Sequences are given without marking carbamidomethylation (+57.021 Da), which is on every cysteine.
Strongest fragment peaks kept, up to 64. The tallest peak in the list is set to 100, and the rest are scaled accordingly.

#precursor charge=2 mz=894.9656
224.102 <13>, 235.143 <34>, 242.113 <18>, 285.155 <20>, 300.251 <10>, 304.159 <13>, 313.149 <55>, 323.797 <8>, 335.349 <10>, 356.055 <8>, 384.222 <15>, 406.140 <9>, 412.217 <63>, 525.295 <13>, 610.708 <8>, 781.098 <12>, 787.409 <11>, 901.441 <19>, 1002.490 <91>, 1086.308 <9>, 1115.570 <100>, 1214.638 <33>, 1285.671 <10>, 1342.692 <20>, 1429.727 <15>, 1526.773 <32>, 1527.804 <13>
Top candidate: YVPSGAVITNQQQVER, probability 0.99
Formula: C77H125N23O26; Calculated mass: 1787.9166 Da; Cleavages seen: 10 of 15; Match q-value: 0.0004; From protein: Carboxysome assembly protein CcmM (ccmM, O30711); Protein positions: 151-166; Observed mass: 1787.917 Da
Fragment assignments:
| m/z | ion |
|---|---|
| 224.102 | int(PSG-18) |
| 235.143 | a2 |
| 242.113 | int(PSG) |
| 304.159 | y2 |
| 313.149 | int(PSGA) |
| 412.217 | int(PSGAV) |
| 525.295 | int(PSGAVI) |
| 787.409 | y6 |
| 901.441 | y7 |
| 1002.490 | y8 |
| 1115.570 | y9 |
| 1214.638 | y10 |
| 1285.671 | y11 |
| 1342.692 | y12 |
| 1429.727 | y13 |
| 1526.773 | y14 |

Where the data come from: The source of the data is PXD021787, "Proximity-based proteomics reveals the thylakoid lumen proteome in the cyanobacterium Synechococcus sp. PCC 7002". Species listed for the study: Synechococcus sp. and Picosynechococcus sp. PCC 7002. Sample conditions: strain: PCC 7002; material: cells; medium: A+ medium, 37 °C, continuous light; treatment: biotin-phenol 2.5 mM 30 min then H2O2 10 mM 1 min (APEX2 labelling); extract: streptavidin enrichment of biotinylated proteins, on-bead trypsin digest. The digesting enzyme was trypsin. MS used: Q Exactive HF-X. Fragment peaks have been charge-reduced to 1+ wherever their charge could be determined.